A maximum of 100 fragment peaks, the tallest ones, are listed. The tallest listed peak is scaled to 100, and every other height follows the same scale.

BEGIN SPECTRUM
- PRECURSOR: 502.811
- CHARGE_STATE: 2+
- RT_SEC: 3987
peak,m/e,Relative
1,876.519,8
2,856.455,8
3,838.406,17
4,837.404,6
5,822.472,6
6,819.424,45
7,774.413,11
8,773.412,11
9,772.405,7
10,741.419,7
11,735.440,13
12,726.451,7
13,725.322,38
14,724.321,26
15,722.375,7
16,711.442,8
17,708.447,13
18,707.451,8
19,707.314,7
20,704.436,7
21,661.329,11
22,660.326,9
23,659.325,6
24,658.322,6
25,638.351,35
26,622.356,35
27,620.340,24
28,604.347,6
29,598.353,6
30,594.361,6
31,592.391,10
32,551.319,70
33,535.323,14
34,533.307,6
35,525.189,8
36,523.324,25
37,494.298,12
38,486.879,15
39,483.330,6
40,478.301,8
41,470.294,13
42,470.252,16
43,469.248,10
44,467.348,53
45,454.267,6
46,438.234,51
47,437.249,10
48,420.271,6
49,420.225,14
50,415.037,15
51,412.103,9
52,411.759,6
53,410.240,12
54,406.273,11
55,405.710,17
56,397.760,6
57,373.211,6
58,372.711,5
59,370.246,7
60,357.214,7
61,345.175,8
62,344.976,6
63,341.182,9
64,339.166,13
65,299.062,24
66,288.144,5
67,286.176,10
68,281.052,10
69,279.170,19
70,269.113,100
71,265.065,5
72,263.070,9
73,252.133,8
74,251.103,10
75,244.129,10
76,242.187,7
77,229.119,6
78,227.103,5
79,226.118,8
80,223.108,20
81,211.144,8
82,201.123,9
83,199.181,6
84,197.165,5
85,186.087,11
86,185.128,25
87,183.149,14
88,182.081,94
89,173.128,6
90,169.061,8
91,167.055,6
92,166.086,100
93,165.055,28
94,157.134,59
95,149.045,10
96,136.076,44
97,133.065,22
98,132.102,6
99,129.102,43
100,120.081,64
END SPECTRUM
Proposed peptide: KDILKQLF (near certain, 99%)
Chemical formula: C48H81N11O12
Calculated mass: 1003.6066 Da
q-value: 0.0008
Neutral mass: 1003.607 Da
Fragment assignments:
166.086 → y1
279.170 → y2
535.323 → y4
876.519 → y7
244.129 → b2
357.214 → b3
470.294 → b4
726.451 → b6
420.271 → b7^2+
226.118 → b2-H2O
227.103 → b2-NH3
708.447 → b6-H2O
411.759 → b7-NH3^2+
494.298 → p-NH3^2+
120.081 → Imm-F

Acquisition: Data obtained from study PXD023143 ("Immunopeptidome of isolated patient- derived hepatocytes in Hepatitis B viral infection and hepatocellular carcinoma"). The sample is from Homo sapiens. Sample conditions: extract: HLA-I bound peptides (immunoprecipitation). Prep note: protease digestion skipped. Fragmentation: HCD; instrument: Orbitrap Fusion Lumos.